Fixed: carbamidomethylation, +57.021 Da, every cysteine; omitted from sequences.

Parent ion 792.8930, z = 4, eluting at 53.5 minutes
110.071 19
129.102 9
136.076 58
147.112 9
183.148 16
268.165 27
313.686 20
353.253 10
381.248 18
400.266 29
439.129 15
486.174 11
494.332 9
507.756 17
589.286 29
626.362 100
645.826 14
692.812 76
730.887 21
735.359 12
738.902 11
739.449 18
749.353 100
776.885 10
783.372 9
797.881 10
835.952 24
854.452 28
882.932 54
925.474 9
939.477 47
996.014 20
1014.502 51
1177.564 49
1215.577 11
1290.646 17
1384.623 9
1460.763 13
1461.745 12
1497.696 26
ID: SCHTGLGRSAGWNIPIGLLYCDLPEPRK at M+1, 0.90
Molecular formula: C139H219N41O40S2
Calculated mass: 3166.5804 Da
Explained intensity: 88%
Bonds covered: 13 of 27
Protein match: Serotransferrin (TF, P02787)
Measured neutral mass: 3167.543 Da (M+1 peak)
What each peak is: y1 (147.112), y3 (400.266), y5 (626.362), y5++ (313.686), y6 (739.449), y8 (1014.502), y8++ (507.756), y9 (1177.564), y9++ (589.286), y10 (1290.646), y10++ (645.826), y12 (1460.763), y12++ (730.887), y14++ (835.952), b4 (486.174), b13 (1384.623), b13++ (692.812), b14 (1497.696), b14++ (749.353), b15++ (797.881), b17++ (882.932), b18++ (939.477), b19++ (996.014), y1-H2O (129.102), internal PIG (268.165), internal IPIG (381.248), internal YCD (439.129), internal PIGLL (494.332), immonium H (110.071), immonium Y (136.076)

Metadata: Taxon: Homo sapiens. The protease used was trypsin. The spectra were recorded with HCD fragmentation.